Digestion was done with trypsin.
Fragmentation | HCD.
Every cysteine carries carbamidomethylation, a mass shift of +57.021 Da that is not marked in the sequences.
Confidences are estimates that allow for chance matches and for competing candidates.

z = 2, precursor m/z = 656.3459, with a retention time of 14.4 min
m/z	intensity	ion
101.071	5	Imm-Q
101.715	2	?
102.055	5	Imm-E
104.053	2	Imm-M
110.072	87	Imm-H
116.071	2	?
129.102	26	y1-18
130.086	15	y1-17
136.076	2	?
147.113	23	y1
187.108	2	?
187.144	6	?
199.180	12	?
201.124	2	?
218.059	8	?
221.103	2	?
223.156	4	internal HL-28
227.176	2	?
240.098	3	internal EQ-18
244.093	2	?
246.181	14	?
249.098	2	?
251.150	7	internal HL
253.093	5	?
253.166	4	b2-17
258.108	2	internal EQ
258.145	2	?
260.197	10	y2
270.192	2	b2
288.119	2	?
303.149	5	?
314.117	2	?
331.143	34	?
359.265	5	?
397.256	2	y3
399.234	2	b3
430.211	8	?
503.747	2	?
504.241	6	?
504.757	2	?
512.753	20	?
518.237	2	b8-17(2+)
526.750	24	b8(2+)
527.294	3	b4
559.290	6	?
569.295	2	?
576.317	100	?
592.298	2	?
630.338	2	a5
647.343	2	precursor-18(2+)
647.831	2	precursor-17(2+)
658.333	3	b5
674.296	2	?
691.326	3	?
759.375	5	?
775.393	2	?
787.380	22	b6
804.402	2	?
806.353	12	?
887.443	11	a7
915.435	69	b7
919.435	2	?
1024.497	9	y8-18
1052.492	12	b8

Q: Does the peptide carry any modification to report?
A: No reportable modification.

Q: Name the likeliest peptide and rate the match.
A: LREQMEQHLK
How sure: confident
Alternatives: none found

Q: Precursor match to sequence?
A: The theoretical value, m/z 656.3455, yields a relative error of +0.6 ppm.

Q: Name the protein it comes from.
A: Medium-chain acyl-CoA ligase ACSF2, mitochondrial (Acsf2, Q8VCW8), residues 605 to 614.

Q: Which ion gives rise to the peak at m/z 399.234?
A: The peak at m/z 399.234 comes from b3, that is, the first 3 residues (LRE), charge 1+.

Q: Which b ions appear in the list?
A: b2, b3, b4, b5, b6, b7 and b8.